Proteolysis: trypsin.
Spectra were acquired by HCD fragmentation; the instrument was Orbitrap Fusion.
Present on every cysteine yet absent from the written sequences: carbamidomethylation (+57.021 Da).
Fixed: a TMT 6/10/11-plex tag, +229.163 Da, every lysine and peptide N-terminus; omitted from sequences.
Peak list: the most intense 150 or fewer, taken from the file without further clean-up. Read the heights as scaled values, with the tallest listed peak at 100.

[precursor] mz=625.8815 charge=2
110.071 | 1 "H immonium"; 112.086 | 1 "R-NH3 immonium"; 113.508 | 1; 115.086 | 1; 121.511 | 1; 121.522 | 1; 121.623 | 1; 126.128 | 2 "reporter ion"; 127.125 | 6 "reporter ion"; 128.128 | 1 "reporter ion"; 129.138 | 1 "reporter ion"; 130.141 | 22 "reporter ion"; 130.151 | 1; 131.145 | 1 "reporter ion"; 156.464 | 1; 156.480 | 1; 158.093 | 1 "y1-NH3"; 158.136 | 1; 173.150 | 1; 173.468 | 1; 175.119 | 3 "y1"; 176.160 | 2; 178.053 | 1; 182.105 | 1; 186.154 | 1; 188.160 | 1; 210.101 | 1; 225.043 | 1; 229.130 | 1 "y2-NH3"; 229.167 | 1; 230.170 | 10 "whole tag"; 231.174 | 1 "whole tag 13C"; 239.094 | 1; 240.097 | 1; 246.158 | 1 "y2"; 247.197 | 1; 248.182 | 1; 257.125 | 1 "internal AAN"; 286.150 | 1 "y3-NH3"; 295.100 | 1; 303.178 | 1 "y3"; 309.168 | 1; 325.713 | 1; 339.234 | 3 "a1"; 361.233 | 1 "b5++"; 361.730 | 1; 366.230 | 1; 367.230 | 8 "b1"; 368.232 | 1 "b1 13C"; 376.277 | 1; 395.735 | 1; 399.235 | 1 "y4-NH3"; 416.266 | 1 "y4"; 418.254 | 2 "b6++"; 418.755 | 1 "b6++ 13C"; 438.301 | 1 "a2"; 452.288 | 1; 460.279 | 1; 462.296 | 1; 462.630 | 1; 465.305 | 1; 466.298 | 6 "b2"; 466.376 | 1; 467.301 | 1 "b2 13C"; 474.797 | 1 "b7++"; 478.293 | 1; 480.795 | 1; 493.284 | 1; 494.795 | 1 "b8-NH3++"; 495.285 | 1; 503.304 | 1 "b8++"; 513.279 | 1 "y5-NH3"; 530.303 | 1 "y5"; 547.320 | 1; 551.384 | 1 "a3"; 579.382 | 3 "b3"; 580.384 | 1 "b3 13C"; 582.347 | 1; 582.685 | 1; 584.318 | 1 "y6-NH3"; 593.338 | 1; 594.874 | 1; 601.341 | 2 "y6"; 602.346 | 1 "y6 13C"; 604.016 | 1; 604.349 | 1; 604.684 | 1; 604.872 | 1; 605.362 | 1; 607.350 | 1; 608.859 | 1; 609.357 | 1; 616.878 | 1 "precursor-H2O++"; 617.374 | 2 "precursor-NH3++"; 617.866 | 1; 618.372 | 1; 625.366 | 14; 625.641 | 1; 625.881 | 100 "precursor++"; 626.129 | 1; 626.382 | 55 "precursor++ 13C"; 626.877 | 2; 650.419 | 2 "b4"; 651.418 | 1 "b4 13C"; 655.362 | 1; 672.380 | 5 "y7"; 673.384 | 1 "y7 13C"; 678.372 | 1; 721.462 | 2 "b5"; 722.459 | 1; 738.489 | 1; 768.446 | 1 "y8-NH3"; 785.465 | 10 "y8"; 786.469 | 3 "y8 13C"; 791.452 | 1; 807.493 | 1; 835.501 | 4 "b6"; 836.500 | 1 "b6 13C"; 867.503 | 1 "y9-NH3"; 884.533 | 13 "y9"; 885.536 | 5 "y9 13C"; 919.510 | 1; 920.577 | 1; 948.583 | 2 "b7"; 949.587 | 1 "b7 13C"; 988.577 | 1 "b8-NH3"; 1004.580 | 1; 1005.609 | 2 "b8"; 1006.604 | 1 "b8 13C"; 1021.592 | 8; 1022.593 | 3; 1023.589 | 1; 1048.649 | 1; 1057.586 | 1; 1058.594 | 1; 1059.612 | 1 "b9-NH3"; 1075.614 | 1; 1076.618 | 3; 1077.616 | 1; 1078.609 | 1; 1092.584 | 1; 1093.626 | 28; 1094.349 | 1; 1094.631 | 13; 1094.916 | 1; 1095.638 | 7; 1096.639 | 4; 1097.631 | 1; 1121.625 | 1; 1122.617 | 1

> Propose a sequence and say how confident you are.
HVLAANLGAR
Confidence: 99%